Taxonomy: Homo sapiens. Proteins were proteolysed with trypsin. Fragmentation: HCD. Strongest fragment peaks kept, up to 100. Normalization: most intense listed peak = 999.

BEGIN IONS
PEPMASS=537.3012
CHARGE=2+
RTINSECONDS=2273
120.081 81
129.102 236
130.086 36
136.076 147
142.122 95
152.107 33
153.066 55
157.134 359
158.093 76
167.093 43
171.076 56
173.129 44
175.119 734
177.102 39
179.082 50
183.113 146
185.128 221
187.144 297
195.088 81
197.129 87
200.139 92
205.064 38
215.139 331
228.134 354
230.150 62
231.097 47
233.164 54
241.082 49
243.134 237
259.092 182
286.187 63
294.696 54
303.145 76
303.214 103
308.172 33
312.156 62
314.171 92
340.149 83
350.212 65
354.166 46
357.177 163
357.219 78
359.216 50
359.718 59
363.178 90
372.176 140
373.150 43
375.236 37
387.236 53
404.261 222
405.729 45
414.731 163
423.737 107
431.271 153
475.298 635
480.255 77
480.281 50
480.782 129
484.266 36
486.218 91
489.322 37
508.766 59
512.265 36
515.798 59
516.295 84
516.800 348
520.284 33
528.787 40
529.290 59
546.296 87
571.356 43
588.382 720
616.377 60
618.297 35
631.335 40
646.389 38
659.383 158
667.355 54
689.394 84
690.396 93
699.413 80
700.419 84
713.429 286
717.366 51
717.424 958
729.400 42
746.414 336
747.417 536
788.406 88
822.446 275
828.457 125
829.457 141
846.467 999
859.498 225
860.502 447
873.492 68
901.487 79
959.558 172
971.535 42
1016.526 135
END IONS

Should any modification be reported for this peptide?
Yes, the peptide carries carbamylation on the N-terminus.

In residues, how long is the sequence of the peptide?
9 residues in total.

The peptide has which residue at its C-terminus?
The residue is arginine (R).

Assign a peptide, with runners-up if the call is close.
1. [Carbamyl]-ALEELATKR - firm

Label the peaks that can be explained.
157.134: int(LA-CO)
158.093: y(1)-NH3
175.119: y(1)
185.128: int(LA)
200.139: a(2)
215.139: int(LE-CO)
228.134: b(2)
230.150: int(TK)
231.097: int(EE-CO)
241.082: int(EE-H2O)
243.134: int(LE)
259.092: int(EE)
286.187: y(2)-NH3
294.696: y(5)(2+)
303.214: y(2)
314.171: int(ELA)
350.212: y(6)-H2O(2+)
354.166: int(LEE-H2O)
357.177: b(3)
359.216: y(6)(2+)
372.176: int(LEE)
387.236: y(3)-NH3
404.261: y(3)
414.731: y(7)-H2O(2+)
423.737: y(7)(2+)
475.298: y(4)
480.281: y(8)(2+)
486.218: b(4)
528.787: p-NH3(2+)
571.356: y(5)-NH3
588.382: y(5)
699.413: y(6)-H2O
717.424: y(6)
828.457: y(7)-H2O
846.467: y(7)
959.558: y(8)